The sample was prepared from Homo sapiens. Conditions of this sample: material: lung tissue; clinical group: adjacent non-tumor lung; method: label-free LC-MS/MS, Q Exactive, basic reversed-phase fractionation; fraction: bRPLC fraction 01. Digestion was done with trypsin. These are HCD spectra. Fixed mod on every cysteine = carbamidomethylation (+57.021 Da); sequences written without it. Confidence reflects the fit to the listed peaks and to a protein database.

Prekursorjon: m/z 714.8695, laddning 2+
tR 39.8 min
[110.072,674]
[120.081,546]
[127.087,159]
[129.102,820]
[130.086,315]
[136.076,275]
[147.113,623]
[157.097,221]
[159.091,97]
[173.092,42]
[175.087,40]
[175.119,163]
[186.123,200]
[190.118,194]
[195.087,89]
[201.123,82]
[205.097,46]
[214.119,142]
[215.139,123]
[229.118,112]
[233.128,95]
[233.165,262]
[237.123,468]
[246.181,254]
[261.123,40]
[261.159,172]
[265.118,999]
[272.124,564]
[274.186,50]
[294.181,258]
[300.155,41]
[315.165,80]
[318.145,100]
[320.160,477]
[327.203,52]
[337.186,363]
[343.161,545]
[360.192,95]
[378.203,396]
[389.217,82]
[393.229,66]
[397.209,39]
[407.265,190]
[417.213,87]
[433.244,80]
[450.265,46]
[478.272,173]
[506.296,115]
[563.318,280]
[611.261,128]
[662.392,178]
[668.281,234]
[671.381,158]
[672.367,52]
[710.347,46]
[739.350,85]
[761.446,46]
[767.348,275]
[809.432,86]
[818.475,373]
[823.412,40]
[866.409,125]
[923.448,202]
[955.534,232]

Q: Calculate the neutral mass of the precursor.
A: The m/z less the proton mass (1.00728), all multiplied by 2, is 1427.724 Da.

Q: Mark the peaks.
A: {"imm(H)": 110.072, "a1": 129.102, "y1-17": 130.086, "imm(Y)": 136.076, "y1": 147.113, "b1": 157.097, "HG internal": 195.087, "PY-28 internal": 233.128, "y2": 246.181, "PY internal": 261.123, "b2": 272.124, "a3": 315.165, "GPY internal": 318.145, "b3": 343.161, "PYV internal": 360.192, "VGPY internal": 417.213, "y9^2+": 478.272, "y4": 506.296, "y5": 563.318, "b5": 611.261, "y6": 662.392, "b6": 668.281, "a7": 739.350, "y7": 761.446, "b7": 767.348, "y8": 818.475, "b8": 866.409, "b9": 923.448, "y9": 955.534}

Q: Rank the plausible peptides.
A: (carb)-IDAMHGVVGPYVK
Confidence: 99%

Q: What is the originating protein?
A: Phosphoglucomutase-1 (PGM1, P36871), residues 222 to 234.

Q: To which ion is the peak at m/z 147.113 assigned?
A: m/z 147.113 is assigned as y1, that is, the last residue (K), charge 1+.